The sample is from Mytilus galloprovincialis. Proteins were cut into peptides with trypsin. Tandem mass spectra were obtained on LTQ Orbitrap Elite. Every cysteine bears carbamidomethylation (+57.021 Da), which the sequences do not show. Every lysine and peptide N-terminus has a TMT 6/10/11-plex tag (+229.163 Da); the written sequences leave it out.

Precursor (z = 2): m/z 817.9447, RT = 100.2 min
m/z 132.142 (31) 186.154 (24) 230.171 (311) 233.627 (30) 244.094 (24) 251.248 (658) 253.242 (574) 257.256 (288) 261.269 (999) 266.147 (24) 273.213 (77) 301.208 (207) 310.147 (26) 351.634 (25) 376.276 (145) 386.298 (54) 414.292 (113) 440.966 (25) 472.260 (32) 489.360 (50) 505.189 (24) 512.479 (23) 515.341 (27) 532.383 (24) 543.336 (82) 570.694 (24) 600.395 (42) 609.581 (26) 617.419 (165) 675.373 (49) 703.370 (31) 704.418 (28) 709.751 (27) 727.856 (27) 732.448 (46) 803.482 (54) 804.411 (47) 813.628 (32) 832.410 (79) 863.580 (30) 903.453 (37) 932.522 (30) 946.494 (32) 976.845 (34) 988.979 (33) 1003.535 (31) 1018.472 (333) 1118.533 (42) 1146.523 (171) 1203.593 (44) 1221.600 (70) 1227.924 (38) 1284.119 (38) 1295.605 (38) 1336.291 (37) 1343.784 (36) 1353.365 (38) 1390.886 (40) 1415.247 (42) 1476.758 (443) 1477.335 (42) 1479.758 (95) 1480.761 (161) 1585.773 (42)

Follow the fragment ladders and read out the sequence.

Precursor record: m/z 817.9447 | charge 2+ | neutral mass 1633.875 Da.

y series read C-terminus first; origin at water plus a proton (19.018):
y1 376.276: +357.258 = K(+229.16)
y2 489.360: +113.084 = L/I
y3 617.419: +128.059 = Q
y4 732.448: +115.029 = D
y5 803.482: +71.034 = A
y6 932.522: +129.040 = E
y8 1221.600: +289.078 = a gap (could be C(+57.02) + E, in either order)
The last y ion falls 413.28 short of MH+, which corresponds to a gap (could be A + L/I, after taking off the terminal +229.16, in either order)

b ladder, starting at 1.007 for a proton, read from the N-terminus:
b1 301.208: +300.201 = A with the terminal +229.16
b2 414.292: +113.084 = L/I
b3 543.336: +129.044 = E
b4 703.370: +160.034 = C(+57.02)
b5 832.410: +129.040 = E
b6 903.453: +71.043 = A
b7 1018.472: +115.019 = D
b8 1146.523: +128.051 = Q
What remains between the final b ion and the whole peptide (MH+, less water)? 470.35 = a gap (could be K(+229.16) + L/I, in either order)

AIECEADQIK matches; calculated mass 1633.875 Da. Note that the steps do not separate L from I.

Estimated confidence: 0.99
Ions assigned:
- 230.171: tag ion
- 273.213: a1
- 301.208: b1
- 376.276: y1
- 386.298: a2
- 414.292: b2
- 489.360: y2
- 515.341: a3
- 543.336: b3
- 600.395: y3-NH3
- 617.419: y3
- 675.373: a4
- 703.370: b4
- 732.448: y4
- 803.482: y5
- 804.411: a5
- 832.410: b5
- 903.453: b6
- 932.522: y6
- 1018.472: b7
- 1118.533: a8
- 1146.523: b8
- 1203.593: y8-H2O
- 1221.600: y8